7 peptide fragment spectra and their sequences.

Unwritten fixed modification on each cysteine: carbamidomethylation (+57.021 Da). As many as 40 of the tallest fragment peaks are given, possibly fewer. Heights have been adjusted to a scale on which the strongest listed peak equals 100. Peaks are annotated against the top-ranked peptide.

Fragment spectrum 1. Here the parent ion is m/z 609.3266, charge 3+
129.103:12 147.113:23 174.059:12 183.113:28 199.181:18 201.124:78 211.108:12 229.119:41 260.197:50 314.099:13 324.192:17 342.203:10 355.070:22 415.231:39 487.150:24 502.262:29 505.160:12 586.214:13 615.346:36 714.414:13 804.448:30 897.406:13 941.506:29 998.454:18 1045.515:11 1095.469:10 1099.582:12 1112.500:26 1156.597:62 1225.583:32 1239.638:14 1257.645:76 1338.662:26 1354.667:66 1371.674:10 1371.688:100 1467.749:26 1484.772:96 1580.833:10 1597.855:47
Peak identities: 129.103 [y1-H2O] | 147.113 [y1] | 201.124 [a2] | 211.108 [b2-H2O] | 229.119 [b2] | 260.197 [y2] | 324.192 [b3-H2O] | 342.203 [b3] | 804.448 [y7] | 941.506 [y8] | 1099.582 [y10] | 1156.597 [y11] | 1239.638 [y12-H2O] | 1257.645 [y12] | 1354.667 [y13-NH3] | 1371.688 [y13] | 1467.749 [y14-NH3] | 1484.772 [y14] | 1580.833 [y15-NH3] | 1597.855 [y15]
Rank 1: EVILNTGGTHSTLQDIK, probability 0.99
Molecular formula: C78H132N22O28 | Monoisotopic mass: 1824.9581 Da

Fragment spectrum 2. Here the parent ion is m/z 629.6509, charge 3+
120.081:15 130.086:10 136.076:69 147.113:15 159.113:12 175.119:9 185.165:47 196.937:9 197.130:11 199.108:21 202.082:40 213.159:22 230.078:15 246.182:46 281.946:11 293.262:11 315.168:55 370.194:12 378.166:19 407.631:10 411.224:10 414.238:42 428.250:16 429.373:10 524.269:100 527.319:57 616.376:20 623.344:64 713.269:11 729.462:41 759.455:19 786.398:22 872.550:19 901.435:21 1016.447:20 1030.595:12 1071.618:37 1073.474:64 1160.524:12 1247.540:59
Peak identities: 130.086 [y1-NH3] | 136.076 [imm(Y)] | 147.113 [y1] | 185.165 [a2] | 202.082 [internal-SN] | 213.159 [b2] | 246.182 [y2] | 315.168 [internal-SNL] | 378.166 [internal-DYV] | 414.238 [b4] | 428.250 [internal-SNLL] | 524.269 [y4] | 527.319 [b5] | 623.344 [y5] | 786.398 [y6] | 901.435 [y7] | 1016.447 [y8] | 1073.474 [y9] | 1160.524 [y10] | 1247.540 [y11]
Rank 1: IVSNLLSSGDDYVYDVK, probability 0.99
Molecular formula: C84H131N19O30 | Monoisotopic mass: 1885.9309 Da

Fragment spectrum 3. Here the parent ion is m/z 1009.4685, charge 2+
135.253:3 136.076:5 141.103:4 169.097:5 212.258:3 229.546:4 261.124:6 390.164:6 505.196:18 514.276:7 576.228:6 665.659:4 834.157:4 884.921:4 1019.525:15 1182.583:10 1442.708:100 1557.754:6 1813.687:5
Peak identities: 136.076 [imm(Y)] | 141.103 [a2] | 169.097 [b2] | 261.124 [internal-PY] | 390.164 [internal-PYE] | 514.276 [y6] | 576.228 [b5] | 1019.525 [y10] | 1182.583 [y11] | 1442.708 [y13] | 1557.754 [y14]
Rank 1: APYEDPYYTQYLGPGGAR, probability 0.90
Molecular formula: C93H128N22O29 | Monoisotopic mass: 2016.9218 Da

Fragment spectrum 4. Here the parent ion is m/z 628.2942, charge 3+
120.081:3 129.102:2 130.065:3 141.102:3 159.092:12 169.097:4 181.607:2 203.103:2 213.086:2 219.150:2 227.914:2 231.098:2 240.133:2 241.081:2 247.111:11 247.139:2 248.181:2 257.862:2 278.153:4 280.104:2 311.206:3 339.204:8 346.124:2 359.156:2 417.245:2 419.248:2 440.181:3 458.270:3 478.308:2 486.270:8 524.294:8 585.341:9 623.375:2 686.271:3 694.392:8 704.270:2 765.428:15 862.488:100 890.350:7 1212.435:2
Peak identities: 120.081 [imm(F)] | 129.102 [y1-H2O] | 141.102 [internal-PA-CO] | 159.092 [imm(W)] | 169.097 [internal-PA] | 203.103 [a2] | 213.086 [b2-H2O] | 231.098 [b2] | 240.133 [internal-PAA] | 278.153 [y2] | 339.204 [internal-PAAV] | 346.124 [internal-SEE] | 359.156 [b3] | 486.270 [internal-PAAVF] | 524.294 [y4] | 585.341 [internal-PAAVFV] | 686.271 [b6-H2O] | 694.392 [y6] | 704.270 [b6] | 765.428 [y7] | 862.488 [y8] | 890.350 [b7]
Rank 1: TEQSEEWMPAAVFVMK, probability 0.99
Molecular formula: C84H127N19O26S2 | Monoisotopic mass: 1881.8641 Da

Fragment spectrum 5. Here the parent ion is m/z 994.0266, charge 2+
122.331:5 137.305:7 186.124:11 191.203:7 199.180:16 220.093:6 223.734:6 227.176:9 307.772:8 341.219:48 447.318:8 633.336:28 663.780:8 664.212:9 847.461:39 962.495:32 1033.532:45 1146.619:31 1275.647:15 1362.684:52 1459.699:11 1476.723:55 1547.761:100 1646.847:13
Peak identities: 199.180 [a2] | 227.176 [b2] | 341.219 [b3] | 633.336 [y6] | 847.461 [y8] | 962.495 [y9] | 1033.532 [y10] | 1146.619 [y11] | 1275.647 [y12] | 1362.684 [y13] | 1459.699 [y14-NH3] | 1476.723 [y14] | 1547.761 [y15] | 1646.847 [y16]
Rank 1: LINVANSELADTLGNLSSR, probability 0.99
Molecular formula: C83H143N25O31 | Monoisotopic mass: 1986.0382 Da

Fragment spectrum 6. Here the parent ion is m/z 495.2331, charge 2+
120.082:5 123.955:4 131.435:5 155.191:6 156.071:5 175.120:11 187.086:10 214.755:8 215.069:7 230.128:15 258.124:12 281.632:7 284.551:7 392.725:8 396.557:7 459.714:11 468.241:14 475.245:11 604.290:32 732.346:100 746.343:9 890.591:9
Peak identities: 175.120 [y1] | 230.128 [a2] | 258.124 [b2] | 459.714 [y6++] | 475.245 [y3] | 604.290 [y4] | 732.346 [y5]
Rank 1: AWQEHYR, probability 0.99
Molecular formula: C45H60N14O12 | Monoisotopic mass: 988.4515 Da

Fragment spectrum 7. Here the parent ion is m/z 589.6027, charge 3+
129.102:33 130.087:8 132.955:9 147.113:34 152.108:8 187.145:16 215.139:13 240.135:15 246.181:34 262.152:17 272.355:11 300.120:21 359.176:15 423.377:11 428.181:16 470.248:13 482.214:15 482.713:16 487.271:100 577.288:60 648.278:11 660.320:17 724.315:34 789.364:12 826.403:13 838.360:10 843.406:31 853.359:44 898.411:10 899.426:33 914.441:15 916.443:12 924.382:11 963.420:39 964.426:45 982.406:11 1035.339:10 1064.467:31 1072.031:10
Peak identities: 129.102 [y1-H2O] | 130.087 [y1-NH3] | 147.113 [y1] | 240.135 [b2-NH3] | 246.181 [y2] | 300.120 [internal-PSD] | 359.176 [internal-QMV] | 428.181 [internal-PSDGA] | 470.248 [b4-NH3] | 482.214 [y9-H2O++] | 482.713 [y9-H2O++ isotope] | 487.271 [b4] | 577.288 [y5] | 660.320 [y6-CH4SO] | 724.315 [y6] | 789.364 [y7-CH4SO] | 843.406 [b8] | 853.359 [y7] | 914.441 [b9] | 963.420 [y9-H2O] | 964.426 [y9-H2O isotope]
Rank 1: KQMVPSDGAEM[Oxidation]SEDVK, probability 0.85
Molecular formula: C71H119N19O29S2 | Monoisotopic mass: 1765.7863 Da

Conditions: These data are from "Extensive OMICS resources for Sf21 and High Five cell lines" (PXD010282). Species in the dataset: Spodoptera frugiperda and Trichoplusia ni. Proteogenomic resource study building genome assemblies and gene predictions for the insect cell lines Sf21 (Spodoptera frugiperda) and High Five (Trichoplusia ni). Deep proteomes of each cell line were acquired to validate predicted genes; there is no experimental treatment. Enzyme used for proteolysis: trypsin. Fragment m/z values are singly charged equivalents where a charge could be assigned, and as recorded otherwise.